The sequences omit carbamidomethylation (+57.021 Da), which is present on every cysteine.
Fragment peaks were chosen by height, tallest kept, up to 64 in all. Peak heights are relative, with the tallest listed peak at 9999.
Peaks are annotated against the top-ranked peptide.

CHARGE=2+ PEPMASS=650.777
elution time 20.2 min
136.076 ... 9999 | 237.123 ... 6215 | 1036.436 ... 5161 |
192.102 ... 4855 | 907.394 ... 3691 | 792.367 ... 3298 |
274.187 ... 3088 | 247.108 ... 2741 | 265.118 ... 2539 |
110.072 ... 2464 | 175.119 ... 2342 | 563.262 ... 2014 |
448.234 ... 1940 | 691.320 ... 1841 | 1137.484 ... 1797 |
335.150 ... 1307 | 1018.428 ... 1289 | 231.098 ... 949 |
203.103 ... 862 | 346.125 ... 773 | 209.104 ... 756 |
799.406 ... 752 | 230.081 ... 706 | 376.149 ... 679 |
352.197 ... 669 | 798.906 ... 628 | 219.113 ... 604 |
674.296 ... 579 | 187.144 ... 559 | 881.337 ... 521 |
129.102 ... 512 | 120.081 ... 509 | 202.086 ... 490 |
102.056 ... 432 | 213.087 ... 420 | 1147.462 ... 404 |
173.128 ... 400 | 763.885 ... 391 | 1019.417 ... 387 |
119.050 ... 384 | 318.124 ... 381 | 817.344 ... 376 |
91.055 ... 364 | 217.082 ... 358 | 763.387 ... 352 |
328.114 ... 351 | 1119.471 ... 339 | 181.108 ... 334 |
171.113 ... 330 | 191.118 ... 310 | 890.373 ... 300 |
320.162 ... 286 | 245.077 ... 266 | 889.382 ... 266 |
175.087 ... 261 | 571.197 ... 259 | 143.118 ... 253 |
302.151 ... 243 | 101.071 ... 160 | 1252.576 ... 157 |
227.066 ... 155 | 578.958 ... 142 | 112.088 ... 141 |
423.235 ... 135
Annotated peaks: Y immonium at 136.076, a2+ at 237.123, y8+ at 1036.436, y7+ at 907.394, y6+ at 792.367, b2-H2O+ at 247.108, b2+ at 265.118, y1+ at 175.119, y4+ at 563.262, y3+ at 448.234, y5+ at 691.320, y9+ at 1137.484, y2+ at 335.150, y8-H2O+ at 1018.428, internal TE at 231.098, internal TE-CO at 203.103, internal TED at 346.125, b3-H2O+ at 376.149, y5-NH3+ at 674.296, E immonium at 102.056, internal TE-H2O at 213.087, y8-NH3+ at 1019.417, y2-NH3+ at 318.124, internal DT at 217.082, internal TED-H2O at 328.114, y9-H2O+ at 1119.471, y7-NH3+ at 890.373, internal ED at 245.077, y7-H2O+ at 889.382, Q immonium at 101.071, internal ED-H2O at 227.066, R-NH3 immonium at 112.088
Proposed peptide: YTEDTQDLCR (confident, 99%)
Bonds covered: 9 of 9; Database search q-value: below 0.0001; Taxon: Myxococcus xanthus; Neutral mass: 1299.539 Da

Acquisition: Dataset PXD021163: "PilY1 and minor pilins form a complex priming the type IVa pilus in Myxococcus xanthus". Source organism: Myxococcus xanthus DK 1622. Sample details: strain: DK1622 derivative. Proteins were proteolysed with trypsin. Spectra from Q Exactive.